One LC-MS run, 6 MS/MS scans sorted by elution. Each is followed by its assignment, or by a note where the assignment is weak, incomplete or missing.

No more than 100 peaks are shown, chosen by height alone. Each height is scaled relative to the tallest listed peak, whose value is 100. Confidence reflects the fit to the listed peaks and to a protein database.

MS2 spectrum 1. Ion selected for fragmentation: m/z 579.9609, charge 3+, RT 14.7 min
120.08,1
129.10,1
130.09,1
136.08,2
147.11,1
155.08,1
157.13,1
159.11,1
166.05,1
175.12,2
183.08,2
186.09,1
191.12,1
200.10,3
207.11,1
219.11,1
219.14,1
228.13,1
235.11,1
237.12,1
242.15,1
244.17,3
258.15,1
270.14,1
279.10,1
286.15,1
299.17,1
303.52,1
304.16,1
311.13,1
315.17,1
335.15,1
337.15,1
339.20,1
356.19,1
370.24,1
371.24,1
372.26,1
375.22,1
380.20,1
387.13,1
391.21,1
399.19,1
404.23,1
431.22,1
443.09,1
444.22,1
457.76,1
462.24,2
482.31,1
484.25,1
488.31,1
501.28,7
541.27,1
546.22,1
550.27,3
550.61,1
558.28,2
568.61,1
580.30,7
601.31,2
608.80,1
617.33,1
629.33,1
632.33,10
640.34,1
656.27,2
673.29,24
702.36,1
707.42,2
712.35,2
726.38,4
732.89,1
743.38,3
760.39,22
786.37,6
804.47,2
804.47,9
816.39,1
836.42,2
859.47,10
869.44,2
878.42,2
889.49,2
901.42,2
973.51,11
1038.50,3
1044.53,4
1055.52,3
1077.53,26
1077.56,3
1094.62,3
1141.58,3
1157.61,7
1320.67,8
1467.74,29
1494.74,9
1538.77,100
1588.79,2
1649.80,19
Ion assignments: y14 at 1538.77 | y13 at 1467.74 | y10 at 1077.53 | y15-NH3 at 1649.80 | y12 at 1320.67 | y4 at 501.28 | b2 at 200.10 | b2-NH3 at 183.08 | int. AFSR at 462.24 | y1 at 175.12 | prec++ at 869.44 | y4-NH3 at 484.25 | y11-NH3++ at 608.80 | y11++ at 617.33 | int. FSR at 391.21 | Imm-F at 120.08 | y2-NH3 at 286.15 | y3 at 404.23 | int. FS-CO at 207.11 | int. AF at 219.11 | int. PG at 155.08 | int. FS at 235.11 | int. AF-CO at 191.12
Call: AQAFSRPGSSFTPTQR
Confidence: fairly high
Likely also present: TREGNDLYTEM(ox)KESGVIVEK/4 at m/z 579.29, with y1 at 147.11 | y3 at 375.22 | y4 at 488.31 | b6 at 673.29 | b7 at 786.37

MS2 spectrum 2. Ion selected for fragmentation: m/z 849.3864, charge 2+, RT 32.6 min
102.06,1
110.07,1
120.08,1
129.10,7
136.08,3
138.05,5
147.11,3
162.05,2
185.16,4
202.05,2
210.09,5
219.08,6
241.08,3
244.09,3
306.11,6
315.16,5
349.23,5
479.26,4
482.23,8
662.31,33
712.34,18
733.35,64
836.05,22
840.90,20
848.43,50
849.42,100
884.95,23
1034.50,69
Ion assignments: y10 at 1034.50 | y7 at 733.35 | y6 at 662.31 | y1-H2O at 129.10 | b3 at 306.11 | b2 at 219.08 | int. SLN at 315.16 | int. DQ at 244.09 | y1 at 147.11
Call: AM(ox)SLNMGMLASNDQAK
Confidence: fairly high

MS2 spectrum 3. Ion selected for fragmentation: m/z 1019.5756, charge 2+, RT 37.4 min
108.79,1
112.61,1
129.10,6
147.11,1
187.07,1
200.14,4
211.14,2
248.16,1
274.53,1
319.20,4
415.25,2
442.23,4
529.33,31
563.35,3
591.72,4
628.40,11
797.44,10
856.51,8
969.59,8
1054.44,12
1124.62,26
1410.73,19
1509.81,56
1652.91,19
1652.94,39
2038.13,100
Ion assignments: prec at 2038.13 | b14 at 1509.81 | y15 at 1652.94 | y5 at 529.33 | y6 at 628.40 | y8 at 856.51 | y1-H2O at 129.10 | y3 at 319.20 | int. AK at 200.14 | y4-NH3 at 415.25 | int. PL at 211.14 | y2 at 248.16 | b2 at 187.07 | y1 at 147.11
Call: GEAKPTDKEIIIDVPLATK
Confidence: fairly high

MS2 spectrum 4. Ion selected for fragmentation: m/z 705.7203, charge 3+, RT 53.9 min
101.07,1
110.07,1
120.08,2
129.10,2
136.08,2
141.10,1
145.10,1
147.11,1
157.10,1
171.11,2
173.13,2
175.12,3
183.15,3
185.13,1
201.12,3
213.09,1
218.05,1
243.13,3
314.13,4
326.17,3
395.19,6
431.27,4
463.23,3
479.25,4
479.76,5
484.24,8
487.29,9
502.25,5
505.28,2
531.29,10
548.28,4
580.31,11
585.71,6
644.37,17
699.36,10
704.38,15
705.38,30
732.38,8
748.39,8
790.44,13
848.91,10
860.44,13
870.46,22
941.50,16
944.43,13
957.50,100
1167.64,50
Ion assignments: y9 at 957.50 | y11 at 1167.64 | y6 at 644.37 | y8 at 860.44 | y5 at 531.29 | b9 at 748.39 | int. PTD at 314.13 | y9++ at 479.25 | y1 at 175.12 | int. DLP at 326.17 | b2 at 201.12 | a2 at 173.13
Call: ISPAPPGAGTVPIPTDLPTSAR
Confidence: fairly high

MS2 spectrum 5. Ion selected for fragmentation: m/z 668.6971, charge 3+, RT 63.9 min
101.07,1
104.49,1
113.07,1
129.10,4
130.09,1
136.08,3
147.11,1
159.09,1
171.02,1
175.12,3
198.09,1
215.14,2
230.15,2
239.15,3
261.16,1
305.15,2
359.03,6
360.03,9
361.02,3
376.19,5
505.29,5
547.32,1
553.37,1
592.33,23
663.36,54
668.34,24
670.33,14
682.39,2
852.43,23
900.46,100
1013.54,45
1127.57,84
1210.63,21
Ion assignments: b8 at 900.46 | b10 at 1127.57 | y6 at 663.36 | b9 at 1013.54 | y5 at 592.33 | b11-H2O at 1210.63 | y4 at 505.29 | y1-H2O at 129.10 | int. TL at 215.14 | int. TK at 230.15 | y1-NH3 at 130.09 | y1 at 147.11 | Imm-Q at 101.07
Call: (pyro)-QVGTLRFDLNTLASTKEK
Confidence: fairly high

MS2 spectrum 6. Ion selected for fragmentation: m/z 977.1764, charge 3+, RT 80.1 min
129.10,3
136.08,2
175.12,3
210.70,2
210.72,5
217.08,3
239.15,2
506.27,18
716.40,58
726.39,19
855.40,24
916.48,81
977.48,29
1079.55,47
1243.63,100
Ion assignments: y8 at 916.48 | y6 at 716.40 | y9 at 1079.55 | y4 at 506.27 | y1 at 175.12 | Imm-Y at 136.08
Call: EKPPLPAINEQTLQQYYAEPLPSFR
Confidence: low

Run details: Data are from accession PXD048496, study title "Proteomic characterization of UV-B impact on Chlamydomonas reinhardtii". The sample was sourced from Chlamydomonas reinhardtii. Experimental condition: material: cells, membrane-enriched pellet; treatment: UV-B; time: 16 h; medium: High Salt Medium. Cleaved with trypsin. These spectra were measured on Q Exactive HF.